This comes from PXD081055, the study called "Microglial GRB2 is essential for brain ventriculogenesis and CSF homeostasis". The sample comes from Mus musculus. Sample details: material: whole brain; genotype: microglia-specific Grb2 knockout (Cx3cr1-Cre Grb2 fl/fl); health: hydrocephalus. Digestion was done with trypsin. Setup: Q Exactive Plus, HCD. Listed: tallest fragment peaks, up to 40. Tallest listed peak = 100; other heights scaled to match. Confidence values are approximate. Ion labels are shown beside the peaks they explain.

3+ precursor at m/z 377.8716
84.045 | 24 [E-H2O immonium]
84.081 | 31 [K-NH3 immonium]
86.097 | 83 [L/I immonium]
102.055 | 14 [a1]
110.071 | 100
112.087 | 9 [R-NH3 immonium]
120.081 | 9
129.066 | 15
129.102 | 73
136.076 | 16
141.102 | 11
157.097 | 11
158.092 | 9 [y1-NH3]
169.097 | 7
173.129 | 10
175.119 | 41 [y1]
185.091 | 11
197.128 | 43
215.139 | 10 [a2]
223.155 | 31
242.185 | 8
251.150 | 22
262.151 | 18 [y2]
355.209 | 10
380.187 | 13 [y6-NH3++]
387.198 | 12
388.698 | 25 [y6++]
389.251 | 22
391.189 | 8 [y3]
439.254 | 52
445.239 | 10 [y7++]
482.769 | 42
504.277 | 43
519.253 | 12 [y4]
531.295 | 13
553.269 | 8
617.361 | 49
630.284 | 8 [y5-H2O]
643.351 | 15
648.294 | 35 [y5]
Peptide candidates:
1) EILKEQESR [99%]
Formula: C47H82N14O18; Calculated mass: 1130.5932 Da; Error: -0.2 ppm; Share of listed intensity explained: 36%; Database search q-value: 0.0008; Protein: Parkinson disease protein 7 homolog (Park7, Q99LX0); Position in protein: 90-98; Organism: Mus musculus; Neutral mass: 1130.593 Da